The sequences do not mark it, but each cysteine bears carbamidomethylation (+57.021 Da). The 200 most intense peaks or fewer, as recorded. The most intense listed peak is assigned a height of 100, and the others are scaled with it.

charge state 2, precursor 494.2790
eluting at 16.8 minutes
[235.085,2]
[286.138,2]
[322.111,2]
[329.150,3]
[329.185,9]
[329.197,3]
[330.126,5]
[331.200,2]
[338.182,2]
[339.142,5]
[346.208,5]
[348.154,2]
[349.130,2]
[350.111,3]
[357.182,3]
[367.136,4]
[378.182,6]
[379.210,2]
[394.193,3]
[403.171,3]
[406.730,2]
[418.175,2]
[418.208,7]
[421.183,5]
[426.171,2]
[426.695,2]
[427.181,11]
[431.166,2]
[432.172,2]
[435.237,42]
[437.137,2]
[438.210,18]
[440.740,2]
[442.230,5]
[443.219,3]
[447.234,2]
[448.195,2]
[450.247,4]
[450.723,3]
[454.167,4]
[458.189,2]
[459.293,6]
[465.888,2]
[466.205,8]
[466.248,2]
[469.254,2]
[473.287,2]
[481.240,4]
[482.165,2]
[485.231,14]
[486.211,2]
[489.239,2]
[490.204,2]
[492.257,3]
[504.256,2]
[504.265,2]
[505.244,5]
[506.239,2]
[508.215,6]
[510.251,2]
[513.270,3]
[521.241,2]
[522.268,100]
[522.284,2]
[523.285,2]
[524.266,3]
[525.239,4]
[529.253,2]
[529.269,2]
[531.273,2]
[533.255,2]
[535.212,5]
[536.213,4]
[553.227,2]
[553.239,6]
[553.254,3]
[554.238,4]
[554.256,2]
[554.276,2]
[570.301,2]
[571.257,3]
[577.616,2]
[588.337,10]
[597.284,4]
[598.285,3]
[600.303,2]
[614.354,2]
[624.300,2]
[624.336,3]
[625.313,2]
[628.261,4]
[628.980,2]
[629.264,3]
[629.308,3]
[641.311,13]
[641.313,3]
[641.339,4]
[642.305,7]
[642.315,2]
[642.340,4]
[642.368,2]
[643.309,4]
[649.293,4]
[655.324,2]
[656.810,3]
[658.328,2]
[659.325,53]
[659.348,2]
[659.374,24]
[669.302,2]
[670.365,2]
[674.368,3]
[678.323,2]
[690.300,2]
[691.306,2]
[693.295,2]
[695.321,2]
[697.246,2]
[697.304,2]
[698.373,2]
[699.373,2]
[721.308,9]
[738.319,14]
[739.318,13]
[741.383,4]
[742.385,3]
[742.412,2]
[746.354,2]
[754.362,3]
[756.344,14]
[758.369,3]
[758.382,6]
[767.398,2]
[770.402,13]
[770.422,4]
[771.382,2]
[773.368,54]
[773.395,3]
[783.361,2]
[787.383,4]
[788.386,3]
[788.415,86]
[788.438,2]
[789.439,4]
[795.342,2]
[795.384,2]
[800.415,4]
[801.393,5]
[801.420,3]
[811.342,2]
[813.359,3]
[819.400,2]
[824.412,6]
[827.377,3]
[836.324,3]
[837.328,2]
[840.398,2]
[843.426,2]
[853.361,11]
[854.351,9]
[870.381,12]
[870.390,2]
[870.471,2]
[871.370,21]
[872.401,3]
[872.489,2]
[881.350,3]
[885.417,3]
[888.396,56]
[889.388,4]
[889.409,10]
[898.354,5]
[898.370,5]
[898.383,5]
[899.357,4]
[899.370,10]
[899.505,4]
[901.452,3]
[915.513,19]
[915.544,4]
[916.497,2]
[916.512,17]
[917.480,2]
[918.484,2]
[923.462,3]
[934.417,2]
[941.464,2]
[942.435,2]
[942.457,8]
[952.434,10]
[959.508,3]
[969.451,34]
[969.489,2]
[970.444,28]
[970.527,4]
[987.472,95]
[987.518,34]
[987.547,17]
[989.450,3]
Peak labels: b3 329.19, y3 346.21, y8-NH3²⁺ 450.25, y4 459.29, b5 529.27, y5 588.34, b6-H2O 624.34, b6-NH3 625.31, y6 659.37, a7 742.41, b7 770.40, y7-NH3 771.38, y7 788.42, b8-NH3 824.41, y8 916.50, prec 987.55
Peptide call: AKEAELQAK
Chance of being right: 99%
PTMs: none | Elemental formula: C42H74N12O15 | Calculated monoisotopic mass: 986.5397 Da | Intensity explained: 14% | Cleavages seen: 7 of 8 | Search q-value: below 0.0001 | Neutral mass: 986.543 Da
Likely interfering peptide: VDNHSPYR, charge 2, m/z 494.24; its peaks: y2 338.18, y3 435.24, b4 466.21, y4 522.27, b5 553.24, y5 659.33, y6 773.37, y7 888.40

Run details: Origin (species): Chryseobacterium nematophagum. Sample details: material: culture supernatant (secreted proteins); genotype: wild type; time: overnight culture; extract: TCA precipitation. Proteolytic enzyme: trypsin. Run on timsTOF HT.